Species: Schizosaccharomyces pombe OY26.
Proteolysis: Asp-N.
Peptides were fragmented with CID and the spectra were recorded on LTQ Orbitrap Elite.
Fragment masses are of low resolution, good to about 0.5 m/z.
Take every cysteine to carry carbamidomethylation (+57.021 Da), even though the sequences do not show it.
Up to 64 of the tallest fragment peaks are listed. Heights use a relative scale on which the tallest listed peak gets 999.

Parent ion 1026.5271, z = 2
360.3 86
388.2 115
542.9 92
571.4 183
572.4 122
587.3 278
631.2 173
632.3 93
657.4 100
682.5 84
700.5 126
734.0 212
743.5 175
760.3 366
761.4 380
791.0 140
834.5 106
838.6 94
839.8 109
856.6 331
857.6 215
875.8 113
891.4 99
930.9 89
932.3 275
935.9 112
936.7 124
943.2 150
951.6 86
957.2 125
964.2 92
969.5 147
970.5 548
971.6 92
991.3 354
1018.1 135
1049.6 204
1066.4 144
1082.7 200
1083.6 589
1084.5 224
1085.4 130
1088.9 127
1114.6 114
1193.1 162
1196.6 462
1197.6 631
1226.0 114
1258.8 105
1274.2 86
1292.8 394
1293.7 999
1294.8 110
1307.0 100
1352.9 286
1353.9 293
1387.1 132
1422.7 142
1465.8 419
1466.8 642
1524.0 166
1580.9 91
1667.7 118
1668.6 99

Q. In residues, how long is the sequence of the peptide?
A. 19 residues.

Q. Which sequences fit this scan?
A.
1) [Acetyl]-M[Oxidation]NKQAEPILLGVIGGSGFY (0.99)

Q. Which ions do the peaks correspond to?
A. 587.3 [y6], 631.2 [b5], 632.3 [b5 13C], 682.5 [y7-H2O], 700.5 [y7], 743.5 [b6-NH3], 760.3 [b6], 856.6 [y9], 932.3 [y18++], 951.6 [y10-H2O], 969.5 [y10], 970.5 [b8], 971.6 [b8 13C], 1082.7 [y11], 1083.6 [b9], 1084.5 [b9 13C], 1196.6 [b10], 1292.8 [y13], 1352.9 [b12], 1353.9 [b12 13C], 1465.8 [b13]

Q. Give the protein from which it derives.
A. S-methyl-5'-thioadenosine phosphorylase (SPAC16C9.02c, Q09816), residues 1 to 19.

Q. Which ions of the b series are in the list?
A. b5, b6, b8, b9, b10, b12 and b13.

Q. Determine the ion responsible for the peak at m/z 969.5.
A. The signal at m/z 969.5 is annotated y10: the last 10 residues (LGVIGGSGFY), charge 1+.

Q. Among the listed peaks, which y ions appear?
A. y6, y7, y9, y10, y11, y13 and y18.